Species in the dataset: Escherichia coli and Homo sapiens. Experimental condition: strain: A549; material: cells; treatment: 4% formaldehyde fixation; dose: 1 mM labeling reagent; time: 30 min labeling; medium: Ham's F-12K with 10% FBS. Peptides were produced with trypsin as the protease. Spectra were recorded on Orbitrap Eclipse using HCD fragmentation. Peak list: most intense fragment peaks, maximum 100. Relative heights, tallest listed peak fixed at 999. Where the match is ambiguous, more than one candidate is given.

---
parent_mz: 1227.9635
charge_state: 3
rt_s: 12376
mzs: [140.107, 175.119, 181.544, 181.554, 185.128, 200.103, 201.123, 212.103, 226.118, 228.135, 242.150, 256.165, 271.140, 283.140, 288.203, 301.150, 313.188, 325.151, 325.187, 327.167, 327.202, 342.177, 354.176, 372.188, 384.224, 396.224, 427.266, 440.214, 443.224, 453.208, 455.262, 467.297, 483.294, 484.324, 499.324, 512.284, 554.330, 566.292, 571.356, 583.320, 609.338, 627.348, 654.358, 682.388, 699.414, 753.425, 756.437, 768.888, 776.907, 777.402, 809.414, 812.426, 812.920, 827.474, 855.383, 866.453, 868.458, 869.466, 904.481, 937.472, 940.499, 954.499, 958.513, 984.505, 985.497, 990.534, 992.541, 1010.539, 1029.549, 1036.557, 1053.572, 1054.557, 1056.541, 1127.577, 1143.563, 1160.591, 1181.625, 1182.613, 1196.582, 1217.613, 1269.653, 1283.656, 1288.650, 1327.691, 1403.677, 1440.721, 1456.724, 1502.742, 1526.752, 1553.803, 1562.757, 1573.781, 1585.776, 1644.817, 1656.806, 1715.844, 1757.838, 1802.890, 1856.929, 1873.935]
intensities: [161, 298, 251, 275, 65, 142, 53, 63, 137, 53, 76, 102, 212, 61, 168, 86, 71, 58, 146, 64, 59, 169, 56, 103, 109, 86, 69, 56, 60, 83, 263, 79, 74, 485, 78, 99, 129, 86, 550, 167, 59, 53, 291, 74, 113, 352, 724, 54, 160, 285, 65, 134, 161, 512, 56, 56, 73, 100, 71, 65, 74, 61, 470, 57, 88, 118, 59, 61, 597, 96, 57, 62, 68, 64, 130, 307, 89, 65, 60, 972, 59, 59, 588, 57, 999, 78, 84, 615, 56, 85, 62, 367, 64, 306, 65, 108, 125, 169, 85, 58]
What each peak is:
175.119	y1
185.128	int(AL)
200.103	b2
228.135	int(VQ)
242.150	int(LQ)
256.165	int(AAL)
271.140	b3
288.203	y2
301.150	int(AASA)
313.188	int(ALQ)
325.151	b4-NH3
327.202	int(ALAA)
342.177	b4
372.188	int(VQSG)
384.224	int(QAAL)
427.266	a5
455.262	b5
467.297	y4-NH3
484.324	y4
554.330	y5-NH3
566.292	b6-NH3
571.356	y5
583.320	b6
654.358	b7
682.388	y6-NH3
699.414	y6
753.425	b8
756.437	y7
827.474	y8
868.458	b9
937.472	y20^2+
940.499	y9-H2O
958.513	y9
1029.549	y10
1054.557	b11
1056.541	y23-NH3^2+
1143.563	y11-NH3
1160.591	y11
1182.613	b12
1217.613	y12
1269.653	b13
1288.650	y13
1403.677	y14
1440.721	b15
1456.724	y31-NH3^2+
1502.742	y15
1553.803	b16
1573.781	y16
1644.817	y17
1715.844	y18
1802.890	y19
1873.935	y20
Candidate: AQAALQAVN[Deamidated]SVQSGNLALAASAAAVDAGMAMAGQSPVLR, 0.75 or AQAALQAVNSVQ[Deamidated]SGNLALAASAAAVDAGMAMAGQSPVLR, 0.10 or AQAALQAVNSVQSGN[Deamidated]LALAASAAAVDAGMAMAGQSPVLR, 0.10
Organism: Homo sapiens
Observed mass: 3680.869 Da